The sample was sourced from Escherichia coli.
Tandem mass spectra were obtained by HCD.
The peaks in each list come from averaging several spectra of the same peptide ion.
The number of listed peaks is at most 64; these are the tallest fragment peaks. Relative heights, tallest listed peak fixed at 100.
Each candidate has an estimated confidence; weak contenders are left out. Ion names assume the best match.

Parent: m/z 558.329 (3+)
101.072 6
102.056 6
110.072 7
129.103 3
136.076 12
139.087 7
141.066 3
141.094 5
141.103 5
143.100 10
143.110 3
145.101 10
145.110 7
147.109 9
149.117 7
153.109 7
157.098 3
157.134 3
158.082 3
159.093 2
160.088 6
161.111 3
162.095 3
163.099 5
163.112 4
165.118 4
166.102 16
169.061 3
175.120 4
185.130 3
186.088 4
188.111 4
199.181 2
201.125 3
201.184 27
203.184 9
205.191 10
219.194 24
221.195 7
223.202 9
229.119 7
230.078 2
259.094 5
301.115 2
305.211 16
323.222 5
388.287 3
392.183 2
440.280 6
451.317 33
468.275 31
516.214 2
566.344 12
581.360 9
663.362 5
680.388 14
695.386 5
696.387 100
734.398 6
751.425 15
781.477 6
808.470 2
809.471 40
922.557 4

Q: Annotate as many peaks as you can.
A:
* 451.317 = y1
* 566.344 = y2
* 680.388 = y3
* 751.425 = y4
* 468.275 = b1
* 581.360 = b2
* 696.387 = b3
* 809.471 = b4
* 922.557 = b5
* 663.362 = y3-NH3
* 734.398 = y4-NH3
* 440.280 = a1
* 781.477 = a4
* 157.134 = int(IA-CO)
* 185.130 = int(IA)
* 186.088 = int(AN)
* 201.125 = int(LD-CO)
* 229.119 = int(LD)
* 230.078 = int(ND)
* 301.115 = int(AND)
* 136.076 = Imm-Y
* 305.211 = intact tag

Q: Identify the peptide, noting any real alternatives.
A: [iTRAQ8plex]-YLDLIANDK[iTRAQ8plex] (99%)

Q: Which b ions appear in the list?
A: b1, b2, b3, b4 and b5.

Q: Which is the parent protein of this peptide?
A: Lysine--tRNA ligase, heat inducible (lysU, P0A8N5), residues 171 to 179.